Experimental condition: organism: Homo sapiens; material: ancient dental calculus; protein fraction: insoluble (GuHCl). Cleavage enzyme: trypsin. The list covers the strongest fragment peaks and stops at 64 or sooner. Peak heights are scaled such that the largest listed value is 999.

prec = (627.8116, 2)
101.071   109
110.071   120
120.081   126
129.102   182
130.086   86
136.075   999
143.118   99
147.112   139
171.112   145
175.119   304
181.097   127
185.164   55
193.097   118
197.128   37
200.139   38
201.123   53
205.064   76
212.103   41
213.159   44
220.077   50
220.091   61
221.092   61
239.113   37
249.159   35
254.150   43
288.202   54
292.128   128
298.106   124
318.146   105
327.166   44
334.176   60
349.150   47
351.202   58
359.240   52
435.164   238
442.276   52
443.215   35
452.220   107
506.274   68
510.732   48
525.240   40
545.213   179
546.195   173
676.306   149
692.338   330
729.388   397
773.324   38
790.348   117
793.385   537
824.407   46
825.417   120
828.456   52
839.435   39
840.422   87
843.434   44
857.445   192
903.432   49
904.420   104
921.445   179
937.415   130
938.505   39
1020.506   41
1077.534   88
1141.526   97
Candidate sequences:
* LGYQTGEM(+15.99)AIR (0.99)
Theoretical neutral mass: 1253.6074 Da; Backbone bonds with an ion: 9 of 10; Neutral mass: 1253.609 Da
Ion assignments: {"imm(Q)": 101.071, "imm(Y)": 136.075, "a2": 143.118, "b2": 171.112, "y1": 175.119, "int GY-CO": 193.097, "int GY": 221.092, "y2": 288.202, "int YQ": 292.128, "b3": 334.176, "int GYQ": 349.150, "y3": 359.240, "y4-CH4SO": 442.276, "y8-H2O++": 452.220, "y4": 506.274, "y6": 692.338, "y7-CH4SO": 729.388, "y7": 793.385, "y8-CH4SO": 857.445, "y8-H2O": 903.432, "y8-NH3": 904.420, "y8": 921.445, "y9-CH4SO": 1020.506, "y10-CH4SO": 1077.534, "y10": 1141.526}